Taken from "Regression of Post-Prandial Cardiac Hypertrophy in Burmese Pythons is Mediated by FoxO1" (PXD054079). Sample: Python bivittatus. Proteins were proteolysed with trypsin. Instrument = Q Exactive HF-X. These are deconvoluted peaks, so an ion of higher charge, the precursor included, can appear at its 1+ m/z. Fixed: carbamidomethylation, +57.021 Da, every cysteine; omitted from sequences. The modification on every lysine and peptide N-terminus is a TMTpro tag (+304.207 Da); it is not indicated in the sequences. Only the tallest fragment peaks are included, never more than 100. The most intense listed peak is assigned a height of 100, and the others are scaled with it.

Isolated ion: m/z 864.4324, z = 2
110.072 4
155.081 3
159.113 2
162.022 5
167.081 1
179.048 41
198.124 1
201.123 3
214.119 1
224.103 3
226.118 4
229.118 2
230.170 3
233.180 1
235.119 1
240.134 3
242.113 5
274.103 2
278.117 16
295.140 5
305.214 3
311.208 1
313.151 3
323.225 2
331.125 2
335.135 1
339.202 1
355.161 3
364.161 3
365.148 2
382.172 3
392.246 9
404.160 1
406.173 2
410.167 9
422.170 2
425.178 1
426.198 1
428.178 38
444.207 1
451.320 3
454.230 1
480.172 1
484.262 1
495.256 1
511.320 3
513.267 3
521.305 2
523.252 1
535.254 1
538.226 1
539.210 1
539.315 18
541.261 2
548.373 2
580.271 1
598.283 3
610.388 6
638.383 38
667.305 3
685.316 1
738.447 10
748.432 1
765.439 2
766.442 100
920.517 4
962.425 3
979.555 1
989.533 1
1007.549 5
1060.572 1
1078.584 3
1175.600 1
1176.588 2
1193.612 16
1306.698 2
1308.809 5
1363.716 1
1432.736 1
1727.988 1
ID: SFVQPGSADIGSVC
ID confidence: 0.99
PTMs: only the fixed ones
Bond coverage: 12 of 13
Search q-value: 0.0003
Protein match: Pleckstrin homology domain-containing family A member 7 isoform X4 (PLEKHA7, A0A9F5IRK5)
Position in protein: 867-880
Measured neutral mass: 1726.850 Da
Ions assigned: y_1 (179.05) | y_2 (278.12) | y_3 (365.15) | y_4 (422.17) | y_5 (535.25) | y_10 (962.43) | b_1 (392.25) | b_2 (539.32) | b_3 (638.38) | b_4 (766.44) | b_6 (920.52) | b_7 (1007.55) | b_8 (1078.58) | b_9 (1193.61) | b_10 (1306.70) | b_11 (1363.72) | y_4-H2O (404.16) | b_2-H2O (521.31) | b_4-H2O (748.43) | b_7-H2O (989.53) | b_8-H2O (1060.57) | b_9-H2O (1175.60) | b_9-NH3 (1176.59) | b_12-H2O (1432.74) | a_2 (511.32) | a_3 (610.39) | a_4 (738.45) | a_7 (979.56) | internal PG (155.08) | internal QP-CO (198.12) | internal DI-CO (201.12) | internal PGS-H2O (224.10) | internal QP (226.12) | internal DI (229.12) | internal PGS (242.11) | internal SAD (274.10) | internal PGSA (313.15) | internal GSAD (331.13) | internal PGSAD (428.18) | internal PGSADI (541.26) | cleaved tag (305.21)